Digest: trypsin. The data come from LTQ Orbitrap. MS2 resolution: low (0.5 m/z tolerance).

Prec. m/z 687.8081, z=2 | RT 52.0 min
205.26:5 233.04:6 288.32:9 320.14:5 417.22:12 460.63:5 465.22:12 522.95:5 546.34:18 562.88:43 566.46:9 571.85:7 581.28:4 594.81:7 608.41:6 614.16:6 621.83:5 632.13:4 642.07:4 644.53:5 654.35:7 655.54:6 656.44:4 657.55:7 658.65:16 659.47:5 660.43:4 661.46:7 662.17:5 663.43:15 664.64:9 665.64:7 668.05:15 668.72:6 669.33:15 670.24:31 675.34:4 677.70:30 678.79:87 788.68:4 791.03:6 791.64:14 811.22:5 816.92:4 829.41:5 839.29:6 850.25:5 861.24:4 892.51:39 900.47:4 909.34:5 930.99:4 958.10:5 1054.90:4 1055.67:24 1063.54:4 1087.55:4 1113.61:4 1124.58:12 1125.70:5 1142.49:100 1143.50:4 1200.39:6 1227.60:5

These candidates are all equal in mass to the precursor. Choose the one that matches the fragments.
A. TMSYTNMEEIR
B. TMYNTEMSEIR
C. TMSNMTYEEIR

Option A, TMSYTNMEEIR.

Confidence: 99%
Peak labels:
1142.49	y9
678.79	precursor-H2O²⁺
562.88	y9-H2O²⁺
892.51	y7
677.70	y5
1055.67	y8
546.34	y4
791.64	y6
465.22	b4-H2O
1124.58	y9-H2O
417.22	y3
566.46	b5-H2O
288.32	y2
571.85	y9²⁺
233.04	b2
320.14	b3
829.41	b7
205.26	a2
1143.50	y9+i
1087.55	b9